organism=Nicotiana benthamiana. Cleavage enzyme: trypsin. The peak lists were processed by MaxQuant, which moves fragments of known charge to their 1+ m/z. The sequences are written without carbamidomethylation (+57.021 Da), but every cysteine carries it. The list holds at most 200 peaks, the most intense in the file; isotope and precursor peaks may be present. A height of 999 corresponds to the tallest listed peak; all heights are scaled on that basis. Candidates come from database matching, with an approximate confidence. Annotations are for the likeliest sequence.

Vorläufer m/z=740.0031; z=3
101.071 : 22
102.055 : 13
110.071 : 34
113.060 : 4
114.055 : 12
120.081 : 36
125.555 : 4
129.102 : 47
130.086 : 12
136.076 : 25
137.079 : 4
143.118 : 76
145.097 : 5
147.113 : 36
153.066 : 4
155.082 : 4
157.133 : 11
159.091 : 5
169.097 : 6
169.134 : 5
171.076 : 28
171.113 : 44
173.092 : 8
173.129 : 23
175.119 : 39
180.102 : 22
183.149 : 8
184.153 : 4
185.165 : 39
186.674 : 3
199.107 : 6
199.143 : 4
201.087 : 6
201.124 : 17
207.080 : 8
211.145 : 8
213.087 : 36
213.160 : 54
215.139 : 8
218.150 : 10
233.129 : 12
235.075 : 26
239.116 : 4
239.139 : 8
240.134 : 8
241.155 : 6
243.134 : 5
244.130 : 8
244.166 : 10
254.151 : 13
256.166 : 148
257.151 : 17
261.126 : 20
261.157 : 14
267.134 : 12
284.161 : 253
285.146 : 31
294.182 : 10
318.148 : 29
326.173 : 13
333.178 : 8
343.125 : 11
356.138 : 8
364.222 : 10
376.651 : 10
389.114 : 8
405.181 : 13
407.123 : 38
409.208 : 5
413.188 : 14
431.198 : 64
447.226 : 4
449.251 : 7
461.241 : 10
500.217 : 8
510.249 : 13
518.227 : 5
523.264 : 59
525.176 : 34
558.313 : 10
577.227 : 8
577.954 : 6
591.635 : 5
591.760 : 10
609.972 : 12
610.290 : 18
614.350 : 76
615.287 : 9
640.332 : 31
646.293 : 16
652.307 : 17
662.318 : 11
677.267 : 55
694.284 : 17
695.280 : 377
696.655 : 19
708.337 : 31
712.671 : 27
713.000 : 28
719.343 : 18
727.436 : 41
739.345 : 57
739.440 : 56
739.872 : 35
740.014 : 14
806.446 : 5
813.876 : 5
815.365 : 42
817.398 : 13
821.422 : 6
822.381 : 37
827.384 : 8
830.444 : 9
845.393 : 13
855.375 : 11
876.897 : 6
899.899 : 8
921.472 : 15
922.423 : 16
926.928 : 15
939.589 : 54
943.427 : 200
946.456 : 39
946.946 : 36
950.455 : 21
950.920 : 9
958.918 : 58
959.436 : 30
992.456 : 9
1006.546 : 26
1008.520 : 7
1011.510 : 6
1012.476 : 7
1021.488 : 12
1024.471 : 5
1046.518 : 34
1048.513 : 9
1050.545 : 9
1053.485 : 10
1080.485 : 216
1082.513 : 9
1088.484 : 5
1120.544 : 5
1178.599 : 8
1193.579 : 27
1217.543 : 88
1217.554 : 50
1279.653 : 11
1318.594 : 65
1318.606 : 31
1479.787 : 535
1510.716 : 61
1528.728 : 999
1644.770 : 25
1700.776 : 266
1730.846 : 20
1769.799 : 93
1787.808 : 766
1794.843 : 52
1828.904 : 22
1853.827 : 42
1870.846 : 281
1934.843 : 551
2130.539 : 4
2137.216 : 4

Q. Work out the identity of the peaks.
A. 102.06 (imm E); 110.07 (imm H); 114.06 (b1); 120.08 (imm F); 136.08 (imm Y); 137.08 (imm Y M+1); 143.12 (int. GL-CO); 153.07 (b2-H2O); 171.08 (b2); 171.11 (int. GL); 175.12 (y1); 183.15 (int. PL-CO); 207.08 (int. M(ox)S-CO); 211.15 (int. PL); 213.09 (int. DP); 215.14 (int. LT); 233.13 (int. LM(ox)-CO); 235.08 (int. M(ox)S); 239.12 (int. TH); 256.17 (a3); 261.13 (int. LM(ox)); 284.16 (b3); 318.15 (int. GLM(ox)); 326.17 (int. DPL); 405.18 (int. GLM(ox)S); 407.12 (int. M(ox)SGD); 413.19 (b4-H2O); 431.20 (b4); 449.25 (int. PLTH); 500.22 (b5-H2O); 518.23 (b5); 523.26 (y5); 652.31 (y6); 813.88 (y15-NH3^2+); 815.37 (y7); 822.38 (y15^2+); 943.43 (y9); 958.92 (y18-H2O^2+); 1024.47 (y19^2+); 1080.49 (y10); 1217.54 (y11); 1318.59 (y12); 1510.72 (y14-H2O); 1528.73 (y14); 1700.78 (y16); 1769.80 (y17-H2O); 1787.81 (y17); 1870.85 (y18-CH4SO); 1934.84 (y18)

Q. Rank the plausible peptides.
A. (ac)-AGLM(ox)SGDPLTHHGAYEGGSFR
Confidence: 99%

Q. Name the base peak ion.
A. The identity of the m/z 1528.728 peak is y14: the last 14 residues (PLTHHGAYEGGSFR), charge 1+.

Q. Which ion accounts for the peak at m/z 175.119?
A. m/z 175.119 corresponds to y1, i.e. the last residue (R), charge 1+.

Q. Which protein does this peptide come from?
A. Cyclin-T1-4-like (LOC104223956, A0A1U7W5B0, Nicotiana sylvestris), residues 2 to 22 (shared; other genes: 2).

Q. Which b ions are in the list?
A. b1, b2, b3, b4 and b5.